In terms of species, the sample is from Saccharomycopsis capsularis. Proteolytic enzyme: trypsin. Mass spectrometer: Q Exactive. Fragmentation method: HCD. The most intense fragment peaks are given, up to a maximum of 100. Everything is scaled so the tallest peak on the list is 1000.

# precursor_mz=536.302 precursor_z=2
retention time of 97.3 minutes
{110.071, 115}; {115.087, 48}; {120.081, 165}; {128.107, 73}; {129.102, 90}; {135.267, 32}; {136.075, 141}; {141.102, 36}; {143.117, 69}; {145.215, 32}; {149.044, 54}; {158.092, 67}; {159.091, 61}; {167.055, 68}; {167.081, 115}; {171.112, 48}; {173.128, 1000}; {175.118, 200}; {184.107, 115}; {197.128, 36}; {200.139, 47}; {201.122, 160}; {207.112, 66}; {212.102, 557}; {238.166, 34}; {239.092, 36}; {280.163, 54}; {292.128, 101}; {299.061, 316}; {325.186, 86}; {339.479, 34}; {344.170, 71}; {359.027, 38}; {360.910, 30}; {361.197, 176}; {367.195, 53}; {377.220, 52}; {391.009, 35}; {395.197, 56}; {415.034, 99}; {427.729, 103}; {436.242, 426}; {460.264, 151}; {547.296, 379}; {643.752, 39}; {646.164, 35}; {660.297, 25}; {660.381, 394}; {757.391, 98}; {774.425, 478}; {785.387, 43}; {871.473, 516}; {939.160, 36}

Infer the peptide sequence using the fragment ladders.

The neutral mass calculated from the precursor m/z 536.302 and charge 2+ is 1070.589 Da.

We read the y series from the C-terminus, starting from water plus a proton (19.018):
y1 175.118: +156.100 = R
y2 361.197: +186.079 = W
y3 460.264: +99.067 = V
y4 547.296: +87.032 = S
y5 660.381: +113.085 = L/I
y6 774.425: +114.044 = N
y7 871.473: +97.048 = P
Taking the last y ion from MH+ leaves 200.12 = maybe L/I + S, or T + V; order not shown

Together the steps give [200.12]PNLSVWR, with each open stretch written as its mass. Each L may be isoleucine.

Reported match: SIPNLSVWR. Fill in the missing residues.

SI accounts for the 200.12 gap (calc. 200.116).
Peptide mass: 1070.587 Da (calculated).

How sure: 0.99
Fragment ions:
| m/z | ion |
|---|---|
| 175.12 | y1 |
| 361.20 | y2 |
| 460.26 | y3 |
| 547.30 | y4 |
| 660.38 | y5 |
| 774.43 | y6 |
| 871.47 | y7 |
| 436.24 | y7++ |
| 201.12 | b2 |
| 158.09 | y1-NH3 |
| 344.17 | y2-NH3 |
| 757.39 | y6-NH3 |
| 427.73 | y7-NH3++ |
| 280.16 | b3-H2O |
| 173.13 | a2 |
| 184.11 | PN-CO internal |
| 212.10 | PN internal |
| 325.19 | IPN internal |
| 159.09 | imm(W) |